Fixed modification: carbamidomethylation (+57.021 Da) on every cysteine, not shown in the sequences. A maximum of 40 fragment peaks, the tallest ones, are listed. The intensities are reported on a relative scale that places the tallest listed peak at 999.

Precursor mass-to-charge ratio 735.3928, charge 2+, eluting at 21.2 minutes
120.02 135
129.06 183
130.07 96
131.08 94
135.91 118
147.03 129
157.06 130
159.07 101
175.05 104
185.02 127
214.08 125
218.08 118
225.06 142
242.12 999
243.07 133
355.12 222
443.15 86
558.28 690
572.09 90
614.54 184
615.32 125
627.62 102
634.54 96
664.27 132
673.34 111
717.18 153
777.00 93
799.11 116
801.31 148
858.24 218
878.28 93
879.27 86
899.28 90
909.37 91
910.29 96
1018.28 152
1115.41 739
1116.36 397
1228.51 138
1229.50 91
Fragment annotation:
y1+: 147.03
y2+: 218.08
y7+: 673.34
y9+: 801.31
y10+: 858.24
y11+: 1018.28
y12+: 1115.41
y12++: 558.28
y13+: 1228.51
b2+: 242.12
b3+: 355.12
y1-H2O+: 129.06
b2-NH3+: 225.06
b9-NH3+: 909.37
a2+: 214.08
y12+ M+1: 1116.36
y13+ M+1: 1229.50
Call: IQLPCGGAEGGLVAK
Reliability: 99%
Runners-up: nothing close
Modifications: only the fixed ones | Calculated monoisotopic mass: 1468.7708 Da | Error: +0.2 ppm | Bonds covered: 8 of 14 | From protein: Supporter of activation of yellow protein (e(y)3, Q9VWF2) | Measured neutral mass: 1468.771 Da | Residues the ladder does not order: I1-Q2, G7-A8, E9-V13

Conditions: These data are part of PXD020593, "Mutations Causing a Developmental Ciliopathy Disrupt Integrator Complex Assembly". The study covers Drosophila melanogaster and Homo sapiens. The sample: strain: S2. Proteolytic enzyme: trypsin. The instrument used was Orbitrap Fusion. Fragment tolerance: 0.5 m/z.